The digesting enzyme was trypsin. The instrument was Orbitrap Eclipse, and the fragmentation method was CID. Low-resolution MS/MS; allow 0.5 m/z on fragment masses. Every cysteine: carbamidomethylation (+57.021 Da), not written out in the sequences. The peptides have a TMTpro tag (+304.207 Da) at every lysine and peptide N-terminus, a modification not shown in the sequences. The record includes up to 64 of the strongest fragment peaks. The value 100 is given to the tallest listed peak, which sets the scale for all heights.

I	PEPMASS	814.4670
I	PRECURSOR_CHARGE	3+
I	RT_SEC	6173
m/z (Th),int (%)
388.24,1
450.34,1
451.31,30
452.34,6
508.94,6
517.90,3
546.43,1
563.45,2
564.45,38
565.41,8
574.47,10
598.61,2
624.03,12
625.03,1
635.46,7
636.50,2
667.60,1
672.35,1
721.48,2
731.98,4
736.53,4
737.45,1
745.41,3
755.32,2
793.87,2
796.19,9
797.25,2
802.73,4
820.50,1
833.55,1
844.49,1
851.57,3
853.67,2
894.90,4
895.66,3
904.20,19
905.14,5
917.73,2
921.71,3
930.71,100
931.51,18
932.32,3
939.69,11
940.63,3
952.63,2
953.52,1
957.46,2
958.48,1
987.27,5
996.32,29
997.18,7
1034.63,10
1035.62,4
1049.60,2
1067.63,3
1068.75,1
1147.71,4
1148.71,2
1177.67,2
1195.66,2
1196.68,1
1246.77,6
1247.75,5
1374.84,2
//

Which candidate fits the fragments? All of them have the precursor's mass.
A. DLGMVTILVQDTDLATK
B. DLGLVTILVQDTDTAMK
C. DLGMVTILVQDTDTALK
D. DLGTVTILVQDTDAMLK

C, DLGMVTILVQDTDTALK. b and y ion matches: 14 for A, 3 for B, 16 for C and 2 for D.

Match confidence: secure, 99%
Annotation: 451.31 y1+, 564.45 y2+, 635.46 y3+, 736.53 y4+, 851.57 y5+, 952.63 y6+, 1067.63 y7+, 1195.66 y8+, 820.50 b5+, 1034.63 b7+, 1147.71 b8+, 574.47 b8++, 1246.77 b9+, 624.03 b9++, 1374.84 b10+, 745.41 b11++, 796.19 b12++, 853.67 b13++, 904.20 b14++, 939.69 b15++, 996.32 b16++, 1049.60 y7-H2O+, 930.71 b15-H2O++, 987.27 b16-H2O++, 452.34 y1+ iso1, 636.50 y3+ iso1, 737.45 y4+ iso1, 953.52 y6+ iso1, 1035.62 b7+ iso1, 1068.75 y7+ iso1, 1148.71 b8+ iso1, 1196.68 y8+ iso1, 1247.75 b9+ iso1